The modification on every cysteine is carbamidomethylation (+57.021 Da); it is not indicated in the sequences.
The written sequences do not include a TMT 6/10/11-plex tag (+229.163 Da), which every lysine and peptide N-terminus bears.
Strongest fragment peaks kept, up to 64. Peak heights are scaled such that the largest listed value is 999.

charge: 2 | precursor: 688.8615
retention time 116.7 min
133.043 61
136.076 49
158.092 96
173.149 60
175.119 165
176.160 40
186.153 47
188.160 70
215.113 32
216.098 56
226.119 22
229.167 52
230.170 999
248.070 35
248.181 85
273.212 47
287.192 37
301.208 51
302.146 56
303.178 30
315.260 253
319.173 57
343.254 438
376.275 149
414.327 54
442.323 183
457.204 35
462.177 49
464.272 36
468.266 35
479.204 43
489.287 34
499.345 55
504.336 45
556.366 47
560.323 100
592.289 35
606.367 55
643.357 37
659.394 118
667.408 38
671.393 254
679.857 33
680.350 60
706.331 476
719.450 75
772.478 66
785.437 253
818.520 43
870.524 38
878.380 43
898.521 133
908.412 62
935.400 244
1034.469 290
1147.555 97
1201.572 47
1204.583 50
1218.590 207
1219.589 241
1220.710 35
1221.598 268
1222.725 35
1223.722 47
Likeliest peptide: LVGGDNLCSGR
Confidence: confident, 99%
Next best: nothing close
Modifications: only the fixed ones
Formula: C53[13C]4H98N17[15N]O19S
Monoisotopic mass: 1375.7081 Da
Precursor mass error: +0.3 ppm
Organism: Homo sapiens
Fragment assignments:
y1	175.119
y3	319.173
y4	479.204
y5	592.289
y6	706.331
y8	878.380
y9	935.400
y10	1034.469
b1	343.254
b2	442.323
b3	499.345
b4	556.366
b5	671.393
b6	785.437
b7	898.521
y1-NH3	158.092
y2-NH3	215.113
y3-NH3	302.146
y4-NH3	462.177
a1	315.260
a2	414.327
a7	870.524
prec-H2O(2+)	679.857
prec-NH3(2+)	680.350
int CS	248.070
imm. C(cam)	133.043
whole tag	230.170
Looks chimeric with: GTTAVLTEK/2 at m/z 689.42, with y1 376.275, b3 489.287, b4 560.323, y3 606.367, b5 659.394, y4 719.450, b6 772.478, y5 818.520

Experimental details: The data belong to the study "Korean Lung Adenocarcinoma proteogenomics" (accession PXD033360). The analysed material came from Homo sapiens. Sample conditions: material: lung tissue; clinical group: never-smoker lung adenocarcinoma without EGFR or ALK alteration; extract: tryptic peptides, high-pH reversed-phase fraction, global proteome; fraction: 21. Protein cleavage by trypsin. The spectra come from Q Exactive, and fragmentation was by HCD.